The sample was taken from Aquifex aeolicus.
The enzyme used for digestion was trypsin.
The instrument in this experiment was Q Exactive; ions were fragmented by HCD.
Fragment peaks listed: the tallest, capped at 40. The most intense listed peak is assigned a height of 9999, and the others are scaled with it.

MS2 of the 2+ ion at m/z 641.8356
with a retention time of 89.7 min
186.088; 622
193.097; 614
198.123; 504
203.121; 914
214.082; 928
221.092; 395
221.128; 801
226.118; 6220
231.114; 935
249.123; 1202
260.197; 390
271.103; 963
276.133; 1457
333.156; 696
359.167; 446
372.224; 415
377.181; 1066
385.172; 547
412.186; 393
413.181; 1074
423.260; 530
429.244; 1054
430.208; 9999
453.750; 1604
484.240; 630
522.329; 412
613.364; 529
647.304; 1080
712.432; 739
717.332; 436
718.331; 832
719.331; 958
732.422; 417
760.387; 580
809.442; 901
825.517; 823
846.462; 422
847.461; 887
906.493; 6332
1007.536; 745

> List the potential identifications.
GAFTPGTEVYIK - 99%

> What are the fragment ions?
m/z 260.197: y2
m/z 276.133: b3
m/z 377.181: b4
m/z 385.172: int PGTE
m/z 423.260: y3
m/z 453.750: y8++
m/z 484.240: int PGTEV
m/z 522.329: y4
m/z 647.304: int PGTEVY
m/z 809.442: y7
m/z 906.493: y8
m/z 1007.536: y9
Apparently also in the isolation window: EGDGVIVALPNAK [z=2] - y4 429.244, y6 613.364, y7 712.432, y8 825.517